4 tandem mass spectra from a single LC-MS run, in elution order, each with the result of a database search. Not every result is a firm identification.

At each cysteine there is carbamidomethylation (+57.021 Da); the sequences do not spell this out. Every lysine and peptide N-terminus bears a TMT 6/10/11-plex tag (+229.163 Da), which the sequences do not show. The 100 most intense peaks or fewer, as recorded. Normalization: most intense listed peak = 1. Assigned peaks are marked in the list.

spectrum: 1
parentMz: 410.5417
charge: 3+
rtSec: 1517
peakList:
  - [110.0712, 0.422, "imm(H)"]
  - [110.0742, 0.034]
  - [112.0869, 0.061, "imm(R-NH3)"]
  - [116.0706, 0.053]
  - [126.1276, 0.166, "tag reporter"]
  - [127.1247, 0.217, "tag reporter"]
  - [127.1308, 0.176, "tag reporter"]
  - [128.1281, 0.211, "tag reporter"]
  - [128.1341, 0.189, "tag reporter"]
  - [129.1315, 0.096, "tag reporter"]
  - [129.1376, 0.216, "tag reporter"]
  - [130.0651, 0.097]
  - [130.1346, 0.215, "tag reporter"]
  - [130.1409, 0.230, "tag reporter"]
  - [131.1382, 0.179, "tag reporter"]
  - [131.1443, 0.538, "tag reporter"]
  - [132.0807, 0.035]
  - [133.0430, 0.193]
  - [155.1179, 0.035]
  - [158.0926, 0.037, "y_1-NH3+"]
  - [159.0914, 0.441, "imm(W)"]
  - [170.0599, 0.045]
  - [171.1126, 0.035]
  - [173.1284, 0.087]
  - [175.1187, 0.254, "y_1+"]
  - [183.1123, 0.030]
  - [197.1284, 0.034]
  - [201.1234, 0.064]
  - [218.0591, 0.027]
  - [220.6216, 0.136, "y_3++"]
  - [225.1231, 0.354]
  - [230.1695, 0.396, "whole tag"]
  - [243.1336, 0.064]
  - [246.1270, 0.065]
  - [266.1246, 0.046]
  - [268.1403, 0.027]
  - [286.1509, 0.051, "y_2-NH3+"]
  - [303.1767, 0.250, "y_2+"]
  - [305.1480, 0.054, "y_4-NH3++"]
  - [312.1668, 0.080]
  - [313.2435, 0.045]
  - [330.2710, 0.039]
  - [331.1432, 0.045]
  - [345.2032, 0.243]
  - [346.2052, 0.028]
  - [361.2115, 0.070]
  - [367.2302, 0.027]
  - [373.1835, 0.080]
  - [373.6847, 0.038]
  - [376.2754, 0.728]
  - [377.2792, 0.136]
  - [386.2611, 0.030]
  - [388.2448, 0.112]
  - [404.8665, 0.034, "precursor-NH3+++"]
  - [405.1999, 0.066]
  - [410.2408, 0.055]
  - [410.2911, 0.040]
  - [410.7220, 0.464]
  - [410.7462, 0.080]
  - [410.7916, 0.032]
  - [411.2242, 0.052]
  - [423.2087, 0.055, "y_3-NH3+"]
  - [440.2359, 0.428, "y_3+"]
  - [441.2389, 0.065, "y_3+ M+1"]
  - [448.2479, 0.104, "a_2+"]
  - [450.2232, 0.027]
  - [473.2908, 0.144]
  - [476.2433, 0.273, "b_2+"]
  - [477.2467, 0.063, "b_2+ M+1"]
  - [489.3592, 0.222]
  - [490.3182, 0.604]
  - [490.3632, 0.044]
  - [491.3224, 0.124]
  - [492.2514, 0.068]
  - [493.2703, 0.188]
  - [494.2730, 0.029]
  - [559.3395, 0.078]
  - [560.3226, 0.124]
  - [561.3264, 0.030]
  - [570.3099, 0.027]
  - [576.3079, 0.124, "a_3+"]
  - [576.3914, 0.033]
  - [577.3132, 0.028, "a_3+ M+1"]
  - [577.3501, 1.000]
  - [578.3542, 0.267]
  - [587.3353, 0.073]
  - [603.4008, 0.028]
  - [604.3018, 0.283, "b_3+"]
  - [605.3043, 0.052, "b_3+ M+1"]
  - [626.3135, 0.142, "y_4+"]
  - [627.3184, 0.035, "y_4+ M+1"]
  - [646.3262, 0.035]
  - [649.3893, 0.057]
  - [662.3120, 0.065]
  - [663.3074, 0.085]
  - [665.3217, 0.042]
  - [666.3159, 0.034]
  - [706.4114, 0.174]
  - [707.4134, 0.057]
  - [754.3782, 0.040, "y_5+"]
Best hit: DMQWHQR, firm
Mods: only the fixed ones; Calculated monoisotopic mass: 1228.5974 Da; Mass error: +4.8 ppm; Backbone bonds with an ion: 5 of 6; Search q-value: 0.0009; Observed mass: 1228.603 Da; Stretches of unproven order: D1-M2

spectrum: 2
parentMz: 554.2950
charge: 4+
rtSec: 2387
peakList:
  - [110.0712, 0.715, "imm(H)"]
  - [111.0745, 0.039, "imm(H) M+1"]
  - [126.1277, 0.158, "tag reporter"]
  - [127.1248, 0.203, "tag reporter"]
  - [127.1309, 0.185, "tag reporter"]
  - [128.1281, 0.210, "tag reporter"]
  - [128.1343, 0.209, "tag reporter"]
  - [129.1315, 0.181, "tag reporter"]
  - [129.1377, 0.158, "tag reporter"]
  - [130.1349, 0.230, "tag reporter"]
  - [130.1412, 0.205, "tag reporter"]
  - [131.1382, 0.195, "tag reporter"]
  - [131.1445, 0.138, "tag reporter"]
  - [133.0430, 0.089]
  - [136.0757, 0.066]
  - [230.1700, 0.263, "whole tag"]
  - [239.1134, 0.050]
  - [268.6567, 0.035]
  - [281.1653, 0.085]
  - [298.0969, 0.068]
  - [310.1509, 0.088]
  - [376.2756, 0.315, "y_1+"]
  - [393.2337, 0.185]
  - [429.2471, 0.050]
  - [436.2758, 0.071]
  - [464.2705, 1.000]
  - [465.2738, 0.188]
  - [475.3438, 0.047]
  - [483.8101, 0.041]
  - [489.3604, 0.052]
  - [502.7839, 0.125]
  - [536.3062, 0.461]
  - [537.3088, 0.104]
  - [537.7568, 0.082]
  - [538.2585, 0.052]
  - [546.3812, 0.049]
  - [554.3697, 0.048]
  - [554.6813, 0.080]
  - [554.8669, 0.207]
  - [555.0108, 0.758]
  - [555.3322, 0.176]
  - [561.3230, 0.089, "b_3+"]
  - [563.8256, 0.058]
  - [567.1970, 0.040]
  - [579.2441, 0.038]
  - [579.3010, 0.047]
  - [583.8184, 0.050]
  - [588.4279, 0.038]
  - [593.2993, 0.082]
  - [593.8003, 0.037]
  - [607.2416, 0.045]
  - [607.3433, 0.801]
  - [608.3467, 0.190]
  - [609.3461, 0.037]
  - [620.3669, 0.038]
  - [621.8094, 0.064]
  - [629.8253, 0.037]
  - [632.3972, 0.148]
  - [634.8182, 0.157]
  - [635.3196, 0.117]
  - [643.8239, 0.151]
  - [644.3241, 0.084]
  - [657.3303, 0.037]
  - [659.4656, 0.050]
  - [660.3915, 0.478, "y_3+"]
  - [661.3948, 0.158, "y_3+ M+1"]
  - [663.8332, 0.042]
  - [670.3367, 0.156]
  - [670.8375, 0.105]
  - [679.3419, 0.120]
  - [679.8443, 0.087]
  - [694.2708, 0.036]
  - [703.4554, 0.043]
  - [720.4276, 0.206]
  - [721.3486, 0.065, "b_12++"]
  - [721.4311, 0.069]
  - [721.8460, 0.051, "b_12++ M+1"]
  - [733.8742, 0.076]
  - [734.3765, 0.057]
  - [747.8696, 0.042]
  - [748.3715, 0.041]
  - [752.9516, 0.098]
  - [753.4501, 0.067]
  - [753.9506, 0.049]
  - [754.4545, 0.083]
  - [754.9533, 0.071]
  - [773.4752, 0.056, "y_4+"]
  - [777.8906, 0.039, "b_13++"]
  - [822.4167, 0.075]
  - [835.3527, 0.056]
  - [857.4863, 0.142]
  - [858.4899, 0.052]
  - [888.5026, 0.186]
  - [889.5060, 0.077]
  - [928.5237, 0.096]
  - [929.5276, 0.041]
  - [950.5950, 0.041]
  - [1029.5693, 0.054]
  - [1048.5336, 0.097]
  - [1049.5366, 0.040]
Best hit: LM[+15.9949]ANGVM[+15.9949]GDGHPLFHK, tentative; else SGAIDM[+15.9949]SKRDFVEER, speculative
Observed mass: 2213.151 Da

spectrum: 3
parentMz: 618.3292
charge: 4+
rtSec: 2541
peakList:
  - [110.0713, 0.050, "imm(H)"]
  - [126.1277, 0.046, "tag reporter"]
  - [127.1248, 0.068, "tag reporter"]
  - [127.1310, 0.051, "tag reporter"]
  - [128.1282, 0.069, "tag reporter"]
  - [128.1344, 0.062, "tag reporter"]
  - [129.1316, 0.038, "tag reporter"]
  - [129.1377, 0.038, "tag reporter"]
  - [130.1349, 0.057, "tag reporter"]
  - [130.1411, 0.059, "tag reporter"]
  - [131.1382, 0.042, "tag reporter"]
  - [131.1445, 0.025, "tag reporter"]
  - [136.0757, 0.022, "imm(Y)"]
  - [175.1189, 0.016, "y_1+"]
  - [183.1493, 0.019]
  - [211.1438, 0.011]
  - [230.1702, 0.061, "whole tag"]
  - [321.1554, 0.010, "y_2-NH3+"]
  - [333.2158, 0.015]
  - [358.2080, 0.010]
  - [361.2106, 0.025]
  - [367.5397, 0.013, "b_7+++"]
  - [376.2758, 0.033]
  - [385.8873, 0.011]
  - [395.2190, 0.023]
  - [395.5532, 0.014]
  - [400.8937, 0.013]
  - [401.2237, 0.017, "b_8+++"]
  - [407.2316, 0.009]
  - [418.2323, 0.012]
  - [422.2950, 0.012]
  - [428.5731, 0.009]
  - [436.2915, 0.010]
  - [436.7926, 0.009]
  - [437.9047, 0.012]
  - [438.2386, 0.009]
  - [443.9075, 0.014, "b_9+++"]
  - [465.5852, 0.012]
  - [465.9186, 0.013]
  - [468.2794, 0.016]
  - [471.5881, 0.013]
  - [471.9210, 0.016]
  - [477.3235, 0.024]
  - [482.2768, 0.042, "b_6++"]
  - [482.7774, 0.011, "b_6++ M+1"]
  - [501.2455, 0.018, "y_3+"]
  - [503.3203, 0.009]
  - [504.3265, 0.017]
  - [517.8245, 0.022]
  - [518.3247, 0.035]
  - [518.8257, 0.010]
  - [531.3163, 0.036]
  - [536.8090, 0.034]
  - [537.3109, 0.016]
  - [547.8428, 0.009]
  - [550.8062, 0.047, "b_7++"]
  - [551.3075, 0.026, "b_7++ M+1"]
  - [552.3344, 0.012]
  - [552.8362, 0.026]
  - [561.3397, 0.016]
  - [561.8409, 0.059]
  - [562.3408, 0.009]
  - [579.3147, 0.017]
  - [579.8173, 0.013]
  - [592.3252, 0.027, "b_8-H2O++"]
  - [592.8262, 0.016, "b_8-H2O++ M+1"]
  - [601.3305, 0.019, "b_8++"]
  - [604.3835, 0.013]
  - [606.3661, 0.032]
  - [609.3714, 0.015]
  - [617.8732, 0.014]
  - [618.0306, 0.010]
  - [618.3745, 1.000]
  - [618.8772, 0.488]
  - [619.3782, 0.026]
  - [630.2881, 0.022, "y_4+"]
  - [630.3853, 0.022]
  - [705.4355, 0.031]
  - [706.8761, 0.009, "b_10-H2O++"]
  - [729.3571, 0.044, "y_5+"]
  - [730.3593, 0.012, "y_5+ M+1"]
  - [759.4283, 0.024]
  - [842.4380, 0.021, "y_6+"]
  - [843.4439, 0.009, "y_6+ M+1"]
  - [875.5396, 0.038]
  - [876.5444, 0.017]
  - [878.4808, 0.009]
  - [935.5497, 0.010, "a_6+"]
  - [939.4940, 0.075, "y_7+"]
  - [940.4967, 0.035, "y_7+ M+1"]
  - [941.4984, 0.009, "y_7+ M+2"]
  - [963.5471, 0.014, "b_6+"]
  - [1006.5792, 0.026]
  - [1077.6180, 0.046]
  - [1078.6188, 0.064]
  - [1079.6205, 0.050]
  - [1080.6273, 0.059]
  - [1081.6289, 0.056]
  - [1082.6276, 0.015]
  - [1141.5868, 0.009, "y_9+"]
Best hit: TRLEAYHTQTTPLVEYYR, firm
Mods: only the fixed ones; Calculated monoisotopic mass: 2469.2855 Da; Mass error: +0.9 ppm; Backbone bonds with an ion: 10 of 17; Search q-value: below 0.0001; Observed mass: 2469.288 Da; Stretches of unproven order: T1-Y6

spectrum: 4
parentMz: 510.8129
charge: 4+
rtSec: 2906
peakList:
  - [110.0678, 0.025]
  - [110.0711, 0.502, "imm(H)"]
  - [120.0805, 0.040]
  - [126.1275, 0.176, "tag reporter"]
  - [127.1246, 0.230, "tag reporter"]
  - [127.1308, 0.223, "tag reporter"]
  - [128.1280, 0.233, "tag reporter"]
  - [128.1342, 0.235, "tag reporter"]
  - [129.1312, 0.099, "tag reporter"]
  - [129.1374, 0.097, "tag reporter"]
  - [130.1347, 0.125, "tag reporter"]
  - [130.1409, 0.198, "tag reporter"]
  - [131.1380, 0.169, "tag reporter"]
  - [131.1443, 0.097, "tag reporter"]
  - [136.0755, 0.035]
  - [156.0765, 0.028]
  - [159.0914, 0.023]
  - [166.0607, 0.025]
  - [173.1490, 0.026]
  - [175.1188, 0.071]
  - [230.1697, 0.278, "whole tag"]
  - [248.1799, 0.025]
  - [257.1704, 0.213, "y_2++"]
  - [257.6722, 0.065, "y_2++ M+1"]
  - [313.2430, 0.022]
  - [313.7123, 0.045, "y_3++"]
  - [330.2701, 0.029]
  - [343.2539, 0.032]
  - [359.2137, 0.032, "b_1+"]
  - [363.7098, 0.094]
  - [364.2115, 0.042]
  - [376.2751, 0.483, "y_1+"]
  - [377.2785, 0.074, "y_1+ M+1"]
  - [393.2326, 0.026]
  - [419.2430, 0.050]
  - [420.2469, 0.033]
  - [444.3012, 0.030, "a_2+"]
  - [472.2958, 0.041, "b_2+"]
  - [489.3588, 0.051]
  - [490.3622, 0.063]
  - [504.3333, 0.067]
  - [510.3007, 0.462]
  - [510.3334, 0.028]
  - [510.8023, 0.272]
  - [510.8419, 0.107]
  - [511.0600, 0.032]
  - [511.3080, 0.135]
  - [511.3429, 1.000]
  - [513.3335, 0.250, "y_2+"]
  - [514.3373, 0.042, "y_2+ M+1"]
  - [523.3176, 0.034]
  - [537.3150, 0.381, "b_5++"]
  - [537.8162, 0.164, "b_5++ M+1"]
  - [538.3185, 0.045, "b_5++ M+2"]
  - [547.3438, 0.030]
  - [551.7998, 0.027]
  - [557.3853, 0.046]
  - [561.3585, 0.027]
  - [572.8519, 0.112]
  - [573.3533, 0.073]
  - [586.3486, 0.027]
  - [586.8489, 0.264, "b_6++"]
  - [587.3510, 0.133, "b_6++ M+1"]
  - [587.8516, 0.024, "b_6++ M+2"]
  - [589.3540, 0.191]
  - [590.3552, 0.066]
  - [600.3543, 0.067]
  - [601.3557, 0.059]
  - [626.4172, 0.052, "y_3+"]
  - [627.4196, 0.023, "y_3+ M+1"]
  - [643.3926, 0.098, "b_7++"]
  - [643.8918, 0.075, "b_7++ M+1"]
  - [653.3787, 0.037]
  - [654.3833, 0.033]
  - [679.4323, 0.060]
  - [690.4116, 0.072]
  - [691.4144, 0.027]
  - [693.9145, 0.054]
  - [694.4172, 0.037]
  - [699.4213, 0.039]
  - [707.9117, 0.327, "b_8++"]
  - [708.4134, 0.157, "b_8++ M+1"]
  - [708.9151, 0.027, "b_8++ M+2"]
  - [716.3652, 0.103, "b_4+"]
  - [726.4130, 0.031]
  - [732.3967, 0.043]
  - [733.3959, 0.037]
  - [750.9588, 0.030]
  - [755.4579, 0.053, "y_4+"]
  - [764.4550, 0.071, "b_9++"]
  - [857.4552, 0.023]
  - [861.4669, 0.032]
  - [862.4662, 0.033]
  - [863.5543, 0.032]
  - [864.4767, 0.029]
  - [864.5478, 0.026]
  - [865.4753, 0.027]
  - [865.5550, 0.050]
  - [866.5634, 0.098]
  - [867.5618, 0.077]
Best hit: ELEDKVIELHK, firm
Mods: only the fixed ones; Calculated monoisotopic mass: 2039.2235 Da; Mass error: -0.5 ppm; Backbone bonds with an ion: 9 of 10; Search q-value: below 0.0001; Observed mass: 2039.222 Da; Stretches of unproven order: E3-D4

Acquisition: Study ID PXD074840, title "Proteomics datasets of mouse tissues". Sample organism: Mus musculus. Tissue lysis in RIPA, acetone precipitation, trypsin digestion, TMT11plex labelling, ZIC-HILIC glycopeptide enrichment; Vanquish Neo nanoLC, Orbitrap Exploris 240, DDA stepped HCD. Sample details: strain: C57BL/6N; sex: male and female mixed in TMT set. The proteins were cleaved with trypsin. The instrument in this experiment was Orbitrap Exploris 240; ions were fragmented by HCD.